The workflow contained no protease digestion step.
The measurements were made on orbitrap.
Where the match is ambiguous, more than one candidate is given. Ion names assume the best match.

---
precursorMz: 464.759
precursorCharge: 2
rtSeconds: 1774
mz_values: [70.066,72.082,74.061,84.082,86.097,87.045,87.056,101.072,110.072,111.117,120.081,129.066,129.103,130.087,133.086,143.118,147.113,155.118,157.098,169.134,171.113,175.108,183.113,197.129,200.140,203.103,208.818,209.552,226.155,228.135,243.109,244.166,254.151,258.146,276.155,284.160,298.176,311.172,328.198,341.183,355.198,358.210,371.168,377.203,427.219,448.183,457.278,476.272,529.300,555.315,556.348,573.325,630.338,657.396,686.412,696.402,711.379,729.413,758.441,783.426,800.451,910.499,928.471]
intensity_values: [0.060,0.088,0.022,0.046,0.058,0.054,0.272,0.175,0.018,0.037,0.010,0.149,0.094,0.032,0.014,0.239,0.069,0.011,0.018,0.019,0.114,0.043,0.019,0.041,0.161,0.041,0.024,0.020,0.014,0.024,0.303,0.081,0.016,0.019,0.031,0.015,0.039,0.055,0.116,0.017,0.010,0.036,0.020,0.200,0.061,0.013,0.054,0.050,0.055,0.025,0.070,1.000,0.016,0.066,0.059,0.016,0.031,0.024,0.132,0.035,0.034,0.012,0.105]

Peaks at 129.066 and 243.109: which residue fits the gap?
The observed gap, 114.043, agrees with the residue mass of asparagine (N), 114.043.

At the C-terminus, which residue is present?
K = lysine.

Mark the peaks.
* 573.325 = y5
* 243.109 = b3
* 87.056 = Imm-N
* 377.203 = y3
* 101.072 = a2
* 200.140 = NI-CO internal
* 129.066 = b2
* 129.103 = y1-H2O
* 72.082 = Imm-V
* 147.113 = y1
* 427.219 = PVTE internal
* 70.066 = Imm-P
* 686.412 = y6
* 86.097 = Imm-L/I
* 476.272 = y4
* 84.082 = Imm-K-NH3
* 197.129 = PV internal
* 298.176 = PVT internal
* 783.426 = y7-NH3
* 800.451 = y7
* 130.087 = y1-NH3
* 276.155 = y2
* 555.315 = y5-H2O
* 228.135 = NI internal
* 74.061 = Imm-T
* 169.134 = PV-CO internal
* 258.146 = y2-H2O

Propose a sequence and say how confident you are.
#1 GANIPVTEK 99%

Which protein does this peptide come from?
E3 ubiquitin-protein ligase HECW2 (HECW2, Q9P2P5), residues 1392 to 1400.

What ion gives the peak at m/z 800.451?
m/z 800.451 represents y7, namely the last 7 residues (NIPVTEK), charge 1+.